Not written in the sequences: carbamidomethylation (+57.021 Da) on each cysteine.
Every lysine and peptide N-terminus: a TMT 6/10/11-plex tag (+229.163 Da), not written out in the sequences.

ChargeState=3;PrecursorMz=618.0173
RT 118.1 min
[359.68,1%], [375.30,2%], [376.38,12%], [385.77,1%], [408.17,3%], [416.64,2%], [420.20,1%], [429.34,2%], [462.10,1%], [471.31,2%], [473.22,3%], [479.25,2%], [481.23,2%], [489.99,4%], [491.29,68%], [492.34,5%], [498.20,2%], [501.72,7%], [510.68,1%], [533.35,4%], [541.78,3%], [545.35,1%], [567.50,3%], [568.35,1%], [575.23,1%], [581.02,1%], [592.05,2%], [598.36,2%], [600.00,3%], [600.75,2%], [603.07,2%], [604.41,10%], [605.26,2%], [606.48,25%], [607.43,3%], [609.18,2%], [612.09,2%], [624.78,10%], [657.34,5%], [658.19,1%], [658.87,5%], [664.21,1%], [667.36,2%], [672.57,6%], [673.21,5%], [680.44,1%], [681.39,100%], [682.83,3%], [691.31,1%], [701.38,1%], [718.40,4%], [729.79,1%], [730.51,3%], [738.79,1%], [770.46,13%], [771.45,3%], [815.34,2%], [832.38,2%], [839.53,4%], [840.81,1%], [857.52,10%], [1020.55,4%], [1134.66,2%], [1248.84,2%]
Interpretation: QLWLSYNNIDK (0.99)
Modifications: only the fixed ones
Formula: C80[13C]8H136N18[15N]2O23
Mass error: +0.2 ppm
Share of listed intensity explained: 71%
Cleavages seen: 9 of 10
Protein match: Dynein axonemal light chain 1 (PAPYR_10547, A0ABQ8U8J6)
Location: 94-104
Protein's organism: Paratrimastix pyriformis
Neutral mass: 1851.030 Da
Order taken from the database: Q1-L2
Annotation: 376.38 [y1] | 416.64 [y5++] | 471.31 [b2] | 473.22 [y2-H2O] | 491.29 [y2] | 492.34 [y2 isotope] | 501.72 [b6-H2O++] | 541.78 [y7++] | 604.41 [y3] | 605.26 [y3 isotope] | 624.78 [b8++] | 657.34 [b3] | 658.19 [b3 isotope] | 681.39 [b9++] | 718.40 [y4] | 770.46 [b4] | 771.45 [b4 isotope] | 832.38 [y5] | 839.53 [b5-H2O] | 857.52 [b5] | 1020.55 [b6] | 1134.66 [b7]

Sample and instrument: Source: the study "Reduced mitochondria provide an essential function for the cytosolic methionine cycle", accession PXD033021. The sample originates from Paratrimastix pyriformis. Sample details: material: cells; tmt channels: differential centrifugation subcellular fractions (LOPIT). The enzyme used for digestion was trypsin. Precursors were fragmented using CID; instrument: Orbitrap Fusion. Fragment masses are of low resolution, good to about 0.5 m/z.